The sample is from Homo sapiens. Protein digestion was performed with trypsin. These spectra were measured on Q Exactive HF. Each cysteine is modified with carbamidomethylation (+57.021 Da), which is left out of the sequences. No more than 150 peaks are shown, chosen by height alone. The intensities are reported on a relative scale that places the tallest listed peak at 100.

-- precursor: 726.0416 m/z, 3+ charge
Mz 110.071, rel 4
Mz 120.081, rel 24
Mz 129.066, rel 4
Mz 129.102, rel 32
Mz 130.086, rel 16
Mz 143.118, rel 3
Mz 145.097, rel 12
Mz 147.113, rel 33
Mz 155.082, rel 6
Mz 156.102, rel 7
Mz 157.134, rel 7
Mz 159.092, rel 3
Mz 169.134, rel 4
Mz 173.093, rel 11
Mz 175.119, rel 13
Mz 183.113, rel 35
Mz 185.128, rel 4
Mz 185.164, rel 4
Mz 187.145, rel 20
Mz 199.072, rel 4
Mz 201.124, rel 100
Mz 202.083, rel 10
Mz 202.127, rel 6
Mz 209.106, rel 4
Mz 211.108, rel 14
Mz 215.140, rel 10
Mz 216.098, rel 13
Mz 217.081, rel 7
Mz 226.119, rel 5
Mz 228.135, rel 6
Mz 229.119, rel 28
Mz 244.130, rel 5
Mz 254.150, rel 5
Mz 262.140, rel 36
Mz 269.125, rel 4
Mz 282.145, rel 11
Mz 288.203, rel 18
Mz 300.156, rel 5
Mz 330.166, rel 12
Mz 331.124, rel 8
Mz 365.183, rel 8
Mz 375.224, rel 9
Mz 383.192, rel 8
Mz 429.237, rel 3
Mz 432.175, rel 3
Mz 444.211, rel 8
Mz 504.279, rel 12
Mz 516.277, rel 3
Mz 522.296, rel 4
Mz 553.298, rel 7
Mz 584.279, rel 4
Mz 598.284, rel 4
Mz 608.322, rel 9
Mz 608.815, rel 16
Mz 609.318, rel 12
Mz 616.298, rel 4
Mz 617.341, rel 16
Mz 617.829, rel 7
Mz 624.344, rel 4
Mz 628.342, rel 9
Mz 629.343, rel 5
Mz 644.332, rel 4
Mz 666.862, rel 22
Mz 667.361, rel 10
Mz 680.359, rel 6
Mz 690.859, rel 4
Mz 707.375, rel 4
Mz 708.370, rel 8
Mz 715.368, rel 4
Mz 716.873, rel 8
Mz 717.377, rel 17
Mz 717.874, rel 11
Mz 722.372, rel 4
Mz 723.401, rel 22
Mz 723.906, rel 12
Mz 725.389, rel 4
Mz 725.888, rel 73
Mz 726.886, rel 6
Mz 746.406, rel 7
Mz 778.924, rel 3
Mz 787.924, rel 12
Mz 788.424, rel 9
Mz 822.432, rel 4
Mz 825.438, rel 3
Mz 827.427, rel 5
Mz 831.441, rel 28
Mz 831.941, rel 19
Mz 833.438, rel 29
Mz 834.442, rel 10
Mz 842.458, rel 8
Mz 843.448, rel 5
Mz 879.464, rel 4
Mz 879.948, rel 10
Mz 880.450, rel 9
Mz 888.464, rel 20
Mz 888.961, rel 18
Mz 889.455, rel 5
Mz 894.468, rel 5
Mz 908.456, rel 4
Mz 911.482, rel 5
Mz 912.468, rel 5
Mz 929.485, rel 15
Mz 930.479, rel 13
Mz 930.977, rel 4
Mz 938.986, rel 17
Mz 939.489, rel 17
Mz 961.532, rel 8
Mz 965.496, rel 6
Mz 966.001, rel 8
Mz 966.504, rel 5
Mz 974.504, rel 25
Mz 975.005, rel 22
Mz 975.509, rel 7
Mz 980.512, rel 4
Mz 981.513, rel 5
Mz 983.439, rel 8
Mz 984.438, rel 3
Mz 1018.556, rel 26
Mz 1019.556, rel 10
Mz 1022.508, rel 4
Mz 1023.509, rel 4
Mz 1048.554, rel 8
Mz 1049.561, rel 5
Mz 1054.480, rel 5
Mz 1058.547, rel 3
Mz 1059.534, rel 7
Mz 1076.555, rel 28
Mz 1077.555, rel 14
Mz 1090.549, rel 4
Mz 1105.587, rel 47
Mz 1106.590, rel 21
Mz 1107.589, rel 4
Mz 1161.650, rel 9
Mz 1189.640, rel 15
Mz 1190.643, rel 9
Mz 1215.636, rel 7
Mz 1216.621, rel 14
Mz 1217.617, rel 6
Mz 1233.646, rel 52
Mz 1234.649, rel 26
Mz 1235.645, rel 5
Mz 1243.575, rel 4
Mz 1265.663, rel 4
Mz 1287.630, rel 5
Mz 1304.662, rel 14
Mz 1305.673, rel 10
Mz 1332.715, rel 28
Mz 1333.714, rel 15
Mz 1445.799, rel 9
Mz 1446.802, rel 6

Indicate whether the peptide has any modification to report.
No, none to report.

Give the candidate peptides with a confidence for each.
EVATNSELVQSGKSEISELR
Assignment confidence: 99%

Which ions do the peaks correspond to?
- y1, 175.12
- y2, 288.20
- y4, 504.28
- y6, 746.41
- y7, 833.44
- y8, 961.53
- y9, 1018.56
- y10, 1105.59
- y10²⁺, 553.30
- y11, 1233.65
- y12, 1332.72
- y12²⁺, 666.86
- y13, 1445.80
- y13²⁺, 723.40
- y14²⁺, 787.92
- y15²⁺, 831.44
- y16²⁺, 888.46
- y17²⁺, 938.99
- y18²⁺, 974.50
- b2, 229.12
- b3, 300.16
- y4-NH3²⁺, 244.13
- y11-H2O, 1215.64
- y11-NH3, 1216.62
- y11-H2O²⁺, 608.32
- y11-NH3²⁺, 608.82
- y14-H2O²⁺, 778.92
- y15-H2O²⁺, 822.43
- y16-H2O²⁺, 879.46
- y16-NH3²⁺, 879.95
- y18-H2O²⁺, 965.50
- b2-H2O, 211.11
- b3-H2O, 282.15
- b4-H2O, 383.19
- a2, 201.12
- AT-CO internal, 145.10
- AT-H2O internal, 155.08
- AT internal, 173.09
- SE-H2O internal, 199.07
- NS internal, 202.08
- TN internal, 216.10
- SE internal, 217.08
- VQ internal, 228.14
- SEL internal, 330.17
- NSE internal, 331.12
- SELV internal, 429.24
- TNSE internal, 432.18
- NSEL internal, 444.21
- a2+i, 202.13
- y11-NH3²⁺+i, 609.32
- y12²⁺+i, 667.36
- y13²⁺+i, 723.91
- y14²⁺+i, 788.42
- y15²⁺+i, 831.94
- y7+i, 834.44
- y16-NH3²⁺+i, 880.45
- y16²⁺+i, 888.96
- y16²⁺+2i, 889.46
- y17²⁺+i, 939.49
- y18-H2O²⁺+i, 966.00
- y18-H2O²⁺+2i, 966.50
- y18²⁺+i, 975.01
- y18²⁺+2i, 975.51
- y9+i, 1019.56
- y10+i, 1106.59
- y10+2i, 1107.59
- y11-NH3+i, 1217.62
- y11+i, 1234.65
- y11+2i, 1235.65
- y12+i, 1333.71
- y13+i, 1446.80

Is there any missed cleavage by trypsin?
1 in total, after K13.

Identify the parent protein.
Keratin, type I cytoskeletal 14 (KRT14, P02533), residues 316 to 335 (not unique: other genes encoding it, 1).

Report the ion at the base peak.
m/z 201.124 is due to a2, that is, the first 2 residues (EV), charge 1+, minus CO.